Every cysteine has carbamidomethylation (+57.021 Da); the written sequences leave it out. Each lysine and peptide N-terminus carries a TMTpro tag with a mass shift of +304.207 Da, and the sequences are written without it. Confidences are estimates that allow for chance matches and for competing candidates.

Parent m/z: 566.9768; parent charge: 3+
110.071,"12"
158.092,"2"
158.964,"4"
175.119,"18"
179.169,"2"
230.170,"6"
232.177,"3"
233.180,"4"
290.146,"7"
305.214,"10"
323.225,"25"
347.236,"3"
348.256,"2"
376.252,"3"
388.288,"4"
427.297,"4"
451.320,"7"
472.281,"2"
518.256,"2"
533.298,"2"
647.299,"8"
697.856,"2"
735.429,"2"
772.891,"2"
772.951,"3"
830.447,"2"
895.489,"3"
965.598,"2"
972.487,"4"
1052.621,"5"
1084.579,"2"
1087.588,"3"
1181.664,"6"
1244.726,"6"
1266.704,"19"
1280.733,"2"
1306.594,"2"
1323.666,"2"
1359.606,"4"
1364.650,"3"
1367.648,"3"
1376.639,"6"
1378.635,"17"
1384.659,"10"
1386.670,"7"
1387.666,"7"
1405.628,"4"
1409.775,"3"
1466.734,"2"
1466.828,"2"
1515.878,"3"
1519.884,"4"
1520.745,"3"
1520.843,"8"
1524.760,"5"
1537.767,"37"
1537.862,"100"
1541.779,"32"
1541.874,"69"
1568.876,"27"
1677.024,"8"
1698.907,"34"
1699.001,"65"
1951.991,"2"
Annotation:
175.119 y1 +R
290.146 y2 +D
518.256 y4 +VE
647.299 y5 +E
1323.666 y8 +KED
376.252 b1 +A
1052.621 b4 +KED
1181.664 b5 +E
1280.733 b6 +V
1409.775 b7 +E
158.092 y1-NH3
348.256 a1
1698.907 precursor
305.214 cleaved tag
Candidates: {"AKEDEVEDR": "90%"}
PTMs: only the fixed ones
Formula: C59[13C]14H121N15[15N]4O26
Theoretical neutral mass: 1697.9081 Da
Mass error: +0.3 ppm
Share of listed intensity explained: 16%
Precursor neutral mass: 1697.909 Da
Residues whose order the peaks leave open: K2-D4

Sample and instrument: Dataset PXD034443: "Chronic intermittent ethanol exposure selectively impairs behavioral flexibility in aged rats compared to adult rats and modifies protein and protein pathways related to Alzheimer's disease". Taxonomy: Rattus norvegicus. Recorded for this sample: material: hippocampus; time: aged (70 weeks old at start); tmt mix: ethanol gavage and water gavage rats; fraction: 15. Protease used: trypsin. The instrument used was Q Exactive HF.